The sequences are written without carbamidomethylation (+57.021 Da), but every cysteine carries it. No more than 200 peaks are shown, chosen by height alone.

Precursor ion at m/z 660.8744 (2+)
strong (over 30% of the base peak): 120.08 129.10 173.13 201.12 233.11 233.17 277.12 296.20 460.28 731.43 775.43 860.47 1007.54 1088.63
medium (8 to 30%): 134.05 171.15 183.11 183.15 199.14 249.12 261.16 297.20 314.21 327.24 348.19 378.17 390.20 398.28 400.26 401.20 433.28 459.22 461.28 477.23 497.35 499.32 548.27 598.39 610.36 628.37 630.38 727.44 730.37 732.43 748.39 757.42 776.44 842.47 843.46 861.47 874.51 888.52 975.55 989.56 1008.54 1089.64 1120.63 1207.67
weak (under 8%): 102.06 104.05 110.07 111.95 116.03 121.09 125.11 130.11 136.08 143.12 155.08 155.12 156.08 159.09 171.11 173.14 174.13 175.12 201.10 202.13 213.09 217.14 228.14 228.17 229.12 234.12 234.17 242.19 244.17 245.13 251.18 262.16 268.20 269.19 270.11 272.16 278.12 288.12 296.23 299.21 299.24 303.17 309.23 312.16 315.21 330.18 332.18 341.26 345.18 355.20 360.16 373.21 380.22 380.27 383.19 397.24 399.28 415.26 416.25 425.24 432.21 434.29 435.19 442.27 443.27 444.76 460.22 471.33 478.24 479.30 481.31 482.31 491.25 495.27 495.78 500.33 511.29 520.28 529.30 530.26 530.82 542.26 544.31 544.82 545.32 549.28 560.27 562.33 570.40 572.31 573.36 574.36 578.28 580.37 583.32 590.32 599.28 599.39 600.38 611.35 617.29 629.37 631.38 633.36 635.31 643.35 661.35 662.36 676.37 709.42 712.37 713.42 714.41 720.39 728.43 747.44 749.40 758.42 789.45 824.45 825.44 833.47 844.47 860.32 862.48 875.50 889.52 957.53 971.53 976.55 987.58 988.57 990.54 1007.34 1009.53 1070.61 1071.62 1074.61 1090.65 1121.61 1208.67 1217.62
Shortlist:
  LSIFETGIKVVD [0.99]
Mods: none; Formula: C61H101N13O19; Calculated mass: 1319.7337 Da; Mass error: +0.4 ppm; Bonds covered: 11 of 11; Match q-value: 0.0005; Protein match: ATP synthase subunit beta, chloroplastic (atpB, P06284); Location: 144-155; Protein's organism: Marchantia polymorpha; Specificity: one end was not made by the enzyme
Marked peaks: 134.05 (y1 +D), 233.11 (y2 +V), 332.18 (y3 +V), 460.28 (y4 +K), 573.36 (y5 +I), 630.38 (y6 +G), 731.43 (y7 +T), 860.47 (y8 +E), 1007.54 (y9 +F), 1120.63 (y10 +I), 1207.67 (y11 +S), 201.12 (b2 +LS), 314.21 (b3 +I), 590.32 (b5 +FE), 748.39 (b7 +TG), 989.56 (b9 +IK), 1088.63 (b10 +V), 544.82 (b10(2+)), 116.03 (y1-18), 442.27 (y4-18), 713.42 (y7-18), 842.47 (y8-18), 495.27 (y9-18(2+)), 183.11 (b2-18), 296.20 (b3-18), 443.27 (b4-18), 572.31 (b5-18), 730.37 (b7-18), 843.46 (b8-18), 173.13 (a2), 562.33 (a5), 720.39 (a7), 143.12 (internal GI-28), 171.11 (internal GI), 171.15 (internal VV-28), 199.14 (internal VV), 228.17 (internal KV), 233.17 (internal IF-28), 242.19 (internal IK), 249.12 (internal FE-28), 261.16 (internal IF), 270.11 (internal ETG-18), 272.16 (internal TGI), 277.12 (internal FE), 288.12 (internal ETG), 299.21 (internal GIK), 327.24 (internal KVV), 330.18 (internal SIF-18), 341.26 (internal IKV), 348.19 (internal SIF), 360.16 (internal FET-18), 378.17 (internal FET), 390.20 (internal IFE), 398.28 (internal GIKV), 400.26 (internal TGIK), 401.20 (internal ETGI), 435.19 (internal FETG), 477.23 (internal SIFE), 491.25 (internal IFET), 102.06 (imm E), 120.08 (imm F), 121.09 (imm F iso1), 174.13 (a2 iso1), 202.13 (b2 iso1), 234.12 (y2 iso1), 234.17 (internal IF-28 iso1), 262.16 (internal IF iso1), 278.12 (internal FE iso1), 297.20 (b3-18 iso1), 315.21 (b3 iso1), 399.28 (internal GIKV iso1), 461.28 (y4 iso1), 478.24 (internal SIFE iso1), 574.36 (y5 iso1), 631.38 (y6 iso1), 714.41 (y7-18 iso1), 732.43 (y7 iso1), 749.40 (b7 iso1), 844.47 (b8-18 iso1), 861.47 (y8 iso1), 862.48 (y8 iso2), 1008.54 (y9 iso1), 1089.64 (b10 iso1), 1090.65 (b10 iso2), 1208.67 (y11 iso1)

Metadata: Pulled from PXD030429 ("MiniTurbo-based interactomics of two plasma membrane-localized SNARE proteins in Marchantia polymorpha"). organism=Marchantia polymorpha. The study sets up miniTurbo-based proximity biotin labelling in the liverwort Marchantia polymorpha, using the plasma membrane SNARE proteins MpSYP12A and MpSYP13B as baits. Streptavidin pulldowns are compared with a Myc co-immunoprecipitation approach to identify candidate interactors of each SNARE. Digestion of the proteins employed trypsin. The instrument in this experiment was Q Exactive; ions were fragmented by HCD.